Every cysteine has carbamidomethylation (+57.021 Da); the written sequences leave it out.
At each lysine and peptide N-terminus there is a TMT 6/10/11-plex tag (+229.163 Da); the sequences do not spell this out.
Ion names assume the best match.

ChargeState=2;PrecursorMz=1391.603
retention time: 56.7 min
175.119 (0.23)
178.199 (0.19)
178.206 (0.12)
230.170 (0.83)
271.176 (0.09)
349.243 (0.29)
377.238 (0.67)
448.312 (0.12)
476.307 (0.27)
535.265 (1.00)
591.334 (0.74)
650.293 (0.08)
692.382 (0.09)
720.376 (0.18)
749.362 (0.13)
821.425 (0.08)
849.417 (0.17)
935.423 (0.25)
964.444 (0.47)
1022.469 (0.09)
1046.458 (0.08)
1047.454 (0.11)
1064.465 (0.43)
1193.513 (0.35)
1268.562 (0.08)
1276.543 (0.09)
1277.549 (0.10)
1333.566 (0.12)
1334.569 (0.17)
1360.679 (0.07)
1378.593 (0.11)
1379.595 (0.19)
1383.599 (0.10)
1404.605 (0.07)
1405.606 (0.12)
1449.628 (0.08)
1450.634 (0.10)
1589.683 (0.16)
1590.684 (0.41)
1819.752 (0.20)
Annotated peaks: [(175.119, "y1"), (230.170, "intact tag"), (271.176, "y2-NH3"), (349.243, "a1"), (377.238, "b1"), (448.312, "a2"), (476.307, "b2"), (535.265, "y4"), (591.334, "b3"), (650.293, "y5"), (692.382, "a4"), (720.376, "b4"), (749.362, "y6"), (821.425, "a5"), (849.417, "b5"), (935.423, "y8"), (964.444, "b6"), (1046.458, "y9-H2O"), (1047.454, "y9-H2O M+1"), (1064.465, "y9"), (1193.513, "b9"), (1276.543, "y11"), (1277.549, "y11 M+1"), (1333.566, "y12"), (1334.569, "y12 M+1"), (1378.593, "b11"), (1379.595, "b11 M+1"), (1404.605, "y13"), (1405.606, "y13 M+1"), (1449.628, "b12"), (1450.634, "b12 M+1"), (1589.683, "y15")]
Proposed peptide: FVDEEDGGDGQAGPDEGEVDSCLR
Estimated confidence: 99%
Molecular formula: C110[13C]4H173N30[15N]O48S | Calculated monoisotopic mass: 2781.1875 Da | Organism: Mus musculus

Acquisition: Sampled organism(s): Mus musculus. The sample: run type: fraction series; material: liver; genotype: Hlcs floxed; time: 24 h fasted; tmt mix: eGFP-injected control and iCre-injected Hlcs liver knockout; fraction: 14. Digestion protease: trypsin. Which instrument and fragmentation? Orbitrap Fusion Lumos and HCD.